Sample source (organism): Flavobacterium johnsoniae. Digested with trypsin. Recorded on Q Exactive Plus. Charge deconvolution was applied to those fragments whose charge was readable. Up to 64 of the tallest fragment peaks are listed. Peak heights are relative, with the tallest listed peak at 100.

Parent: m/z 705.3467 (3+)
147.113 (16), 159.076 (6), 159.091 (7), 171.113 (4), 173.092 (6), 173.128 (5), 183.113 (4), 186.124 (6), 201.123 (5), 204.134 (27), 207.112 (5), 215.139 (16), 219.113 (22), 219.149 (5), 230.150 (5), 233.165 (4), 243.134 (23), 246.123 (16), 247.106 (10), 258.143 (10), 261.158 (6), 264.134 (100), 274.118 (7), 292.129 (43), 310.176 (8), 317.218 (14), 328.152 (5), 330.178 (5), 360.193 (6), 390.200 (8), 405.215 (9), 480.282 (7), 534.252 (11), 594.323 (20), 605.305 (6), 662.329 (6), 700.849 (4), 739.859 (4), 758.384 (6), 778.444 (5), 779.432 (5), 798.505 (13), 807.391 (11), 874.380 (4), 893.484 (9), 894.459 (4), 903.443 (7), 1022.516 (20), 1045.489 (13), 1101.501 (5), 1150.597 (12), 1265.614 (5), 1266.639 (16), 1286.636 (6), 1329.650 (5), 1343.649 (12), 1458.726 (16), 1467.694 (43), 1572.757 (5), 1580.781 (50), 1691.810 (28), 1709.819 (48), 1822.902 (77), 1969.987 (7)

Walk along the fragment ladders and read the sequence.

Neutral mass 2113.018 Da (precursor m/z 705.3467, 3+).

y ions in order from the C-terminus, measured from water plus a proton (19.018):
y1 147.113: +128.095 = K
y2 204.134: +57.021 = G
y3 317.218: +113.084 = L/I
y4 480.282: +163.064 = Y
y5 594.323: +114.041 = N
y7 778.444: +184.121 = perhaps A + L/I (order unknown)
y9 1022.516: +244.072 = perhaps D + E, or M(+15.99) + P (order unknown)
y10 1150.597: +128.081 = K
y? 1467.694: +317.097 = an unread stretch
y? 1580.781: +113.087 = L/I
y? 1709.819: +129.038 = E
y? 1822.902: +113.083 = L/I
y? 1969.987: +147.085 = F
MH+ minus the last y ion: 144.04 = perhaps G + S (order unknown)

The b series goes from the N-terminus, and its starting value is a proton (1.007):
b2 292.129: +291.122 = perhaps Q + Y (order unknown)
b3 405.215: +113.086 = L/I
b4 534.252: +129.037 = E

That gives {144.04}FLEL{317.097}K{244.072}{184.121}NYLGK; these steps do not settle the rest. I and L are not distinguished.

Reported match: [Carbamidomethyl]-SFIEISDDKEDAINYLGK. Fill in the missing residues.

144.04 Da is [Carbamidomethyl]-S, whose residues add up to 144.053.
317.097 Da is SDD, whose residues add up to 317.086.
244.072 Da is ED, whose residues add up to 244.070.
184.121 Da is AI, whose residues add up to 184.121.
Calculated mass 2113.022 Da; observed 2113.018 Da.

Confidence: strong, 85%
Fragment assignments:
y1: 147.113
int(LG): 171.113
int(IS-CO): 173.128
int(IS-H2O): 183.113
y2-H2O: 186.124
int(IS): 201.123
y2: 204.134
int(IE-CO): 215.139
int(KE-CO): 230.150
int(FI-CO): 233.165
int(IE): 243.134
int(KE): 258.143
int(FI): 261.158
a2: 264.134
b2-H2O: 274.118
b2: 292.129
y3: 317.218
int(FIE): 390.200
b3: 405.215
y4: 480.282
b4: 534.252
y5: 594.323
y7: 778.444
y16-NH3 2+: 903.443
y9: 1022.516
y10: 1150.597
y13: 1467.694
y14: 1580.781
y15-H2O: 1691.810
y15: 1709.819
y16: 1822.902
y17: 1969.987